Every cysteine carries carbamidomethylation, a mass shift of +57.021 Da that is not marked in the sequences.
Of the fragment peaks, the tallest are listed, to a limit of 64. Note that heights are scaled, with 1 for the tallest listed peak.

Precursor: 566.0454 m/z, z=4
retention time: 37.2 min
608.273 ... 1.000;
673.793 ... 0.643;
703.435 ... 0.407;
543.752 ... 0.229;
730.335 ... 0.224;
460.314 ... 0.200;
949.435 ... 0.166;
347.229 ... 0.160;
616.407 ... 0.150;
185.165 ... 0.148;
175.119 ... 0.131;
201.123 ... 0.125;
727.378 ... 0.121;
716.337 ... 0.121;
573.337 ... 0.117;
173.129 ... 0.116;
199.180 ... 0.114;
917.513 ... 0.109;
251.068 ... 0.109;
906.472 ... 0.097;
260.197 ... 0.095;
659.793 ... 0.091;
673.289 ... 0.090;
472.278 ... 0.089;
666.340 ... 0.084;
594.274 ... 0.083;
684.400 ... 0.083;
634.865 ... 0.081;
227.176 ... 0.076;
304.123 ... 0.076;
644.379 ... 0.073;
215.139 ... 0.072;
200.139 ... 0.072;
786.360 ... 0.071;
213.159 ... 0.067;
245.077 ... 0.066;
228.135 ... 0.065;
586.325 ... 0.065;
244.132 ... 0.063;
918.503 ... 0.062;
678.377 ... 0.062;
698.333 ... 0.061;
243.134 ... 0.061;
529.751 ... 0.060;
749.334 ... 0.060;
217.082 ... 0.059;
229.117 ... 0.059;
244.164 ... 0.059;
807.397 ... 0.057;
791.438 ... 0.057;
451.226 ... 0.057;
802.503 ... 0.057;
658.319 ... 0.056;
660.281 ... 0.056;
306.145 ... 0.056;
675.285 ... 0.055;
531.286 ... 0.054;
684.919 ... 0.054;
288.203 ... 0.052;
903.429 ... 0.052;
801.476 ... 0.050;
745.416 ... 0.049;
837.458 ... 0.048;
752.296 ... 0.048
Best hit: TREGNDLYHEMIVSGVISLK
Reliability: 0.99
Modifications: none | Monoisotopic mass: 2260.1522 Da | Precursor mass error: +0.1 ppm | Share of listed intensity explained: 54% | Bond coverage: 11 of 19 | Order taken from the database: T1-D6, L7-Y8, G15-V16, L19-K20
Fragment ions: 260.197 is y2; 347.229 is y3; 460.314 is y4; 616.407 is y6; 703.435 is y7; 802.503 is y8; 673.289 is b6; 949.435 is b8; 543.752 is b9^2; 608.273 is b10^2; 673.793 is b11^2; 730.335 is b12^2; 173.129 is int. IS-CO; 185.165 is int. IV-CO; 201.123 is int. IS; 213.159 is int. IV; 229.117 is int. DL; 244.132 is int. VSG

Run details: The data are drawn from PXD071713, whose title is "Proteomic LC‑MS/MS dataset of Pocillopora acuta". The sample under study is from Pocillopora acuta. Digestion was done with trypsin. The fragmentation method was HCD, and the measurements were made on Q Exactive HF.